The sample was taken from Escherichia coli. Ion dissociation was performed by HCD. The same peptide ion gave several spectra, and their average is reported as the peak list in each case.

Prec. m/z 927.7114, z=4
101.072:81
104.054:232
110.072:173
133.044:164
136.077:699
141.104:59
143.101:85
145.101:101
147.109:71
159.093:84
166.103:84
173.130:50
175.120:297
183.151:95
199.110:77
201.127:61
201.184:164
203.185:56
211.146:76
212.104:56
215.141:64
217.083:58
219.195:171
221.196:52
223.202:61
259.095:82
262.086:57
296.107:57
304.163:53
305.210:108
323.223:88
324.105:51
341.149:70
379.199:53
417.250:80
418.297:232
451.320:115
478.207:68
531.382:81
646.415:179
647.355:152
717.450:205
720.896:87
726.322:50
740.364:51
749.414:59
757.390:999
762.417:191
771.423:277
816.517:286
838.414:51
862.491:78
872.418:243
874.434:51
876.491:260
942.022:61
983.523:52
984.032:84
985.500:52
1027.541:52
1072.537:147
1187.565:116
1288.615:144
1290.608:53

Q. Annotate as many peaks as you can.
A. 175.120 = y1 +R; 304.163 = y2 +E; 417.250 = y3 +L; 757.390 = y6 +PNE; 379.199 = y6++; 872.418 = y7 +D; 985.500 = y8 +L; 1072.537 = y9 +S; 1187.565 = y10 +D; 1288.615 = y11 +T; 418.297 = b1 +[iTRAQ8plex]-I; 531.382 = b2 +L; 646.415 = b3 +D; 717.450 = b4 +A; 816.517 = b5 +V; 647.355 = b10++; 720.896 = b11++ +F; 771.423 = b12++ +T; 876.491 = b14++ +PL; 942.022 = b15++ +M; 740.364 = y6-NH3; 762.417 = b12-H2O++; 983.523 = b16-H2O++; 173.130 = int. SL-CO; 183.151 = int. PL-CO; 199.110 = int. TP; 201.127 = int. SL; 211.146 = int. PL; 212.104 = int. PN; 215.141 = int. LT; 217.083 = int. TD; 262.086 = int. TC[Carbamidomethyl]; 296.107 = int. C[Carbamidomethyl]Y-CO; 324.105 = int. C[Carbamidomethyl]Y; 341.149 = int. PNE; 478.207 = int. PAGHD; 104.054 = imm M; 110.072 = imm H; 133.044 = imm C(cam); 136.077 = imm Y; 305.210 = cleaved tag; 984.032 = b16-H2O++ iso1

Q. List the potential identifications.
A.
#1 [iTRAQ8plex]-ILDAVPAGHDFTPLMTC[Carbamidomethyl]YLTDSLDPNELER (99%)

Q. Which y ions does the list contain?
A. y1, y2, y3, y6, y7, y8, y9, y10 and y11.

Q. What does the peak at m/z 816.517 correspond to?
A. The ion b5 gives the peak at m/z 816.517; it corresponds to the first 5 residues (ILDAV), charge 1+.

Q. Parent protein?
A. Dihydroorotase (pyrC, P05020), residues 63 to 92.